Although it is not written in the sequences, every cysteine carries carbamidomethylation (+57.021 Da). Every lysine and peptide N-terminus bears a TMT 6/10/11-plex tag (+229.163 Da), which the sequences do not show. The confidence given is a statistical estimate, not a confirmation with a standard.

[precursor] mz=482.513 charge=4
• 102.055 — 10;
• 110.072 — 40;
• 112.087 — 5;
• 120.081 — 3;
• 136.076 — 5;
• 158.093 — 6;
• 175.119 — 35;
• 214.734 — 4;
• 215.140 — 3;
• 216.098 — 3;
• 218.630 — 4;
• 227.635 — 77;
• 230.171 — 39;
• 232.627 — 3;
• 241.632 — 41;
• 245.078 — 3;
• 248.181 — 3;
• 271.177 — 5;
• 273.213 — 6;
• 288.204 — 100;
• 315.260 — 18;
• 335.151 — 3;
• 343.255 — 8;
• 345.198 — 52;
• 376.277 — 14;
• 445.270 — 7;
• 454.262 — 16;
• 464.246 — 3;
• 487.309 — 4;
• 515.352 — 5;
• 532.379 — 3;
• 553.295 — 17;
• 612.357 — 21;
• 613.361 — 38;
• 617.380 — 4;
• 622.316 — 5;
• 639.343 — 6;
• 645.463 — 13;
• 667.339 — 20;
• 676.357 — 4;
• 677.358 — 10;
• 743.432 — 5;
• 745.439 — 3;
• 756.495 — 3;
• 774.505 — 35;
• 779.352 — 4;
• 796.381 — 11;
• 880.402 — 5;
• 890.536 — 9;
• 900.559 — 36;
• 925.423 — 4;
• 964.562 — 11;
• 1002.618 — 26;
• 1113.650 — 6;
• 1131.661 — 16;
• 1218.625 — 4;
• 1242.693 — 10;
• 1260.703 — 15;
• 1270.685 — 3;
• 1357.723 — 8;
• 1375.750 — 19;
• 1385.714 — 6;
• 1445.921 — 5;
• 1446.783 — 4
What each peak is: 175.119 y1, 532.379 y2, 645.463 y3, 774.505 y4, 445.270 y5++, 1002.618 y6, 1131.661 y7, 1260.703 y8, 345.198 b1, 241.632 b2++, 553.295 b3, 667.339 b4, 796.381 b5, 925.423 b6, 158.093 y1-NH3, 515.352 y2-NH3, 756.495 y4-H2O, 1113.650 y7-H2O, 1242.693 y8-H2O, 1357.723 y9-NH3, 464.246 b2-H2O, 232.627 b2-H2O++, 779.352 b5-NH3, 454.262 a2, 639.343 a4, 245.078 internal DE, 102.055 E immonium, 110.072 H immonium, 112.087 R-NH3 immonium, 230.171 tag ion
Top hit: DHANEELDELKR 0.99
PTMs: only the fixed ones
Chemical formula: C76[13C]8H137N21[15N]2O28
Calculated monoisotopic mass: 1926.0212 Da
Intensity explained: 51%
Bonds covered: 11 of 11
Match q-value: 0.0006
From protein: Golgin subfamily B member 1 (GOLGB1, Q14789)
Protein positions: 2748-2759
Organism: Homo sapiens
Observed mass: 1926.023 Da
Order taken from the database: none

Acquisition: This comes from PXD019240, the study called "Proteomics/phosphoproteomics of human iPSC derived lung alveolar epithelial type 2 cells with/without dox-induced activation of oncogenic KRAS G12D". Sample organism: Homo sapiens. The protease used was trypsin. The instrument used was Q Exactive HF-X. The peak lists were processed by MaxQuant, which moves fragments of known charge to their 1+ m/z.